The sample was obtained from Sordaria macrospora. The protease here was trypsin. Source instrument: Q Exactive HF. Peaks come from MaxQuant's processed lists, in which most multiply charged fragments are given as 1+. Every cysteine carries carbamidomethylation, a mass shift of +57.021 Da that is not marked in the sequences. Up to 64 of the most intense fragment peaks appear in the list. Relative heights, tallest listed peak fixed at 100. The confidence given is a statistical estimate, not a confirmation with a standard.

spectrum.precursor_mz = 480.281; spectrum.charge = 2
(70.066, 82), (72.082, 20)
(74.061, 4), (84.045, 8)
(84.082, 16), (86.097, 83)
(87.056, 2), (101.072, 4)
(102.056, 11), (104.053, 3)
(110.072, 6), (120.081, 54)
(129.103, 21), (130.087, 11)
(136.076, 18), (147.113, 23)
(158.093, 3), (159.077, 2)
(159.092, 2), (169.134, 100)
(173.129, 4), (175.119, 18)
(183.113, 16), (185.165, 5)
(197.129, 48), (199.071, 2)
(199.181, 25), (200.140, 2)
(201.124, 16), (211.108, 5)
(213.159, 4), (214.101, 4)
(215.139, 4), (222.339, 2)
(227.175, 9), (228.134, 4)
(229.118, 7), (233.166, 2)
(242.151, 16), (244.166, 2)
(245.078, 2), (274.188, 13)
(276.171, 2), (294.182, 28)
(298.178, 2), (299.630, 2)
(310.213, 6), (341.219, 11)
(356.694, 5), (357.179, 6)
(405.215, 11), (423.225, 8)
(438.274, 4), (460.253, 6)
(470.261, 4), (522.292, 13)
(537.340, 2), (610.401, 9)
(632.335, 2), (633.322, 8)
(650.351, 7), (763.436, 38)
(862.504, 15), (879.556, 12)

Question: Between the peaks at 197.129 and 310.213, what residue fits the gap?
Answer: That is a gap of 113.084, so it matches leucine or isoleucine (L/I) (residue mass 113.084).

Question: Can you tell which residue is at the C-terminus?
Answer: K, that is, lysine.

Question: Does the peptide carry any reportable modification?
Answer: The answer is no.

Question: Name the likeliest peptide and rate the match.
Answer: PVIQVEFK, near certain, 99%

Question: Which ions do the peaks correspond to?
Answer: y1 at 147.11; y2 at 294.18; y3 at 423.23; y4 at 522.29; y5 at 650.35; y6 at 763.44; y7 at 862.50; b2 at 197.13; b3 at 310.21; b4 at 438.27; b5 at 537.34; y1-H2O at 129.10; y1-NH3 at 130.09; y2-H2O at 276.17; y3-H2O at 405.22; y5-H2O at 632.34; y5-NH3 at 633.32; a2 at 169.13; internal VI-CO at 185.17; internal QV-CO at 200.14; internal VE-CO at 201.12; internal VE-H2O at 211.11; internal VI at 213.16; internal QV at 228.13; internal VE at 229.12; internal IQ at 242.15; internal VIQ at 341.22; internal QVE at 357.18; internal IQVE at 470.26; imm(P) at 70.07; imm(V) at 72.08; imm(E-H2O) at 84.05; imm(K-NH3) at 84.08; imm(L/I) at 86.10; imm(Q) at 101.07; imm(E) at 102.06; imm(F) at 120.08